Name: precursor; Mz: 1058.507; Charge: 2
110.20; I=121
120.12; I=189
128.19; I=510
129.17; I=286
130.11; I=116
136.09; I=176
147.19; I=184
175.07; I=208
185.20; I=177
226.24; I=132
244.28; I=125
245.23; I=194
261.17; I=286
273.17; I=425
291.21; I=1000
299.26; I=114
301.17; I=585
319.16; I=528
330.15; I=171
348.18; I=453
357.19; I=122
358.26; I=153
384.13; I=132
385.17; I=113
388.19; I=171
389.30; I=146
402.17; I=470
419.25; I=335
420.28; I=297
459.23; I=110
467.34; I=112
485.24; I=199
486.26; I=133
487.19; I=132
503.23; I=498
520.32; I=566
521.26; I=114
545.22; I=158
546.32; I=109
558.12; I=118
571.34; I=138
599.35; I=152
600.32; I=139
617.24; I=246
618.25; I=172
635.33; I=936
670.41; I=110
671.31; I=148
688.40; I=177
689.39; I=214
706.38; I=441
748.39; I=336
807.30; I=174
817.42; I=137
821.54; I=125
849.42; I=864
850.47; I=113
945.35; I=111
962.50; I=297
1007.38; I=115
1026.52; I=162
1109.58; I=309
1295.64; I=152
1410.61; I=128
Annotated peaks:
- y(1), 147.19
- y(2), 261.17
- y(3), 348.18
- y(4), 419.25
- y(5), 520.32
- y(7), 748.39
- y(8), 849.42
- y(9), 962.50
- y(10), 1109.58
- y(12), 1295.64
- y(13), 1410.61
- b(2), 319.16
- b(4), 521.26
- b(6), 706.38
- b(9), 1007.38
- y(3)-H2O, 330.15
- b(2)-H2O, 301.17
- b(3)-H2O, 402.17
- b(4)-H2O, 503.23
- b(6)-H2O, 688.40
- b(6)-NH3, 689.39
- a(1), 128.19
- a(2), 291.21
- b(5)-H2O or y(6)-H2O, 617.24
- y(6) or b(5), 635.33
- imm F, 120.12
- imm Y, 136.09
- y(8) iso1, 850.47
Possible peptides: {"(+42.01)-LYTTNADGEFITIDTASNK": 0.85}
PTMs: acetylation on the N-terminus
Backbone bonds with an ion: 13 of 18
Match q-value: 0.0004
Observed mass: 2114.999 Da
Residues whose order the peaks leave open: L1-Y2, N5-A6, G8-E9, I13-D14

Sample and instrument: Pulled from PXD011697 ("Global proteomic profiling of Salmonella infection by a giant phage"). Sample details: organism: Salmonella enterica serovar Typhimurium; material: cells; medium: M9CA medium with glucose. Protein cleavage by trypsin. Instrument used: Orbitrap Fusion Lumos. Fragment masses are of low resolution, good to about 0.5 m/z.